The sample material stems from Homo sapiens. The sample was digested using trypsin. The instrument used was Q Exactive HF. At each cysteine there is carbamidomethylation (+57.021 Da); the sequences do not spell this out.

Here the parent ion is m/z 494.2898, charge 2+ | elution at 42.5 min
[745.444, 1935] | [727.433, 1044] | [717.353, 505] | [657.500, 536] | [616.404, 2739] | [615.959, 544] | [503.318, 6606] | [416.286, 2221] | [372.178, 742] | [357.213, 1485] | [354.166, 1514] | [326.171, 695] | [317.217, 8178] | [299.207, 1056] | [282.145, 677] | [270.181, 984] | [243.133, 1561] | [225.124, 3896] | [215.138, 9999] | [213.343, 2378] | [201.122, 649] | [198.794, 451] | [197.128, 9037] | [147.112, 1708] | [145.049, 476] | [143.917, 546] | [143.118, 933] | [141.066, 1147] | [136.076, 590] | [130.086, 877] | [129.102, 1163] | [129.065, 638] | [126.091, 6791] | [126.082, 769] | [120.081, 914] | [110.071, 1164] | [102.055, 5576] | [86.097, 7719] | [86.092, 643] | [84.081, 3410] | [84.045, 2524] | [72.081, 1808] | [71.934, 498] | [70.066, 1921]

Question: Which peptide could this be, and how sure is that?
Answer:
#1 ELELSVK[Acetyl]K (99%)

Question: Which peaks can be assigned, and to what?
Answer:
ion	m/z
imm V	72.081
imm E-H2O	84.045
imm K-NH3	84.081
imm L/I	86.097
a1	102.055
imm K(ac)-NH3	126.091
y1-H2O	129.102
y1-NH3	130.086
imm K(ac)	143.118
y1	147.112
int(LS)	201.122
a2	215.138
b2-H2O	225.124
b2	243.133
int(VK[Acetyl])	270.181
y2-H2O	299.207
y2	317.217
b3-H2O	354.166
int(SVK[Acetyl])	357.213
b3	372.178
y3	416.286
y4	503.318
y5	616.404
y6-H2O	727.433
y6	745.444

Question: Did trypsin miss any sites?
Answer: Count: 0.

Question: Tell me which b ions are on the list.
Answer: b2 and b3.

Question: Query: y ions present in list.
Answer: y1, y2, y3, y4, y5 and y6.

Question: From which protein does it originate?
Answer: Transcription termination factor 3, mitochondrial (MTERF3, Q96E29), residues 268 to 275; it is shared, with other genes numbering 1.